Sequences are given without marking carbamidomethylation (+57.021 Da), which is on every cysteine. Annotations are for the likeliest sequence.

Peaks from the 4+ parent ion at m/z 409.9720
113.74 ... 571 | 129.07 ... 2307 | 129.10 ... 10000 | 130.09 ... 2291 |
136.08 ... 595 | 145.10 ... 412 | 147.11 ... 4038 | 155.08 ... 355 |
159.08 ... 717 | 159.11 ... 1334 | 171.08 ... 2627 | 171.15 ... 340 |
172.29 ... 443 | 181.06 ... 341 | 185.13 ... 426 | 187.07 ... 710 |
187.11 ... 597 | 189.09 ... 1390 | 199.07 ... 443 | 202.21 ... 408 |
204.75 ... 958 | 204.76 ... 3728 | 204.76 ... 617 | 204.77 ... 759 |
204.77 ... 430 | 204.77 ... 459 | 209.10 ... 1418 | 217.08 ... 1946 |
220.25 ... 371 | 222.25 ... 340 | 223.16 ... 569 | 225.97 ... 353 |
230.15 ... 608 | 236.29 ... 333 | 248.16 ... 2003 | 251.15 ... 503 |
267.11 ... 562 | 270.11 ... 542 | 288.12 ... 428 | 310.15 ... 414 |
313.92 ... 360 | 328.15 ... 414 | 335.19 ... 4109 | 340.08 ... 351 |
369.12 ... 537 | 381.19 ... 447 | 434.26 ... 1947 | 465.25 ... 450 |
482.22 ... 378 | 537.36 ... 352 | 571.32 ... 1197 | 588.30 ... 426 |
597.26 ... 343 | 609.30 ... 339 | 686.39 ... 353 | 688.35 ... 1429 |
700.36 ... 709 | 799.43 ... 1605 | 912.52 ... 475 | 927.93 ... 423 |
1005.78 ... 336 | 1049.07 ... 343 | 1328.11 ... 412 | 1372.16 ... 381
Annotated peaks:
  147.11 y1 +K
  248.16 y2 +T
  335.19 y3 +S
  434.26 y4 +V
  571.32 y5 +H
  700.36 y6 +E
  799.43 y7 +V
  912.52 y8 +I
  230.15 b2 +KT
  588.30 b6
  129.10 y1-H2O
  130.09 y1-NH3
  328.15 b3-NH3
  270.11 TDA-H2O internal
  288.12 TDA internal
  310.15 TAH internal
  381.19 ATAH internal
  465.25 VEHV internal
Interpretation: KTDATAHIVEHVSTK
Match probability: 99%
PTMs: none
Molecular formula: C70H117N21O24
Error: +0.5 ppm
Share of listed intensity explained: 49%
Bonds covered: 10 of 14
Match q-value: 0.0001
Measured neutral mass: 1635.859 Da

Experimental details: The enzyme used for digestion was trypsin. Run on Q Exactive.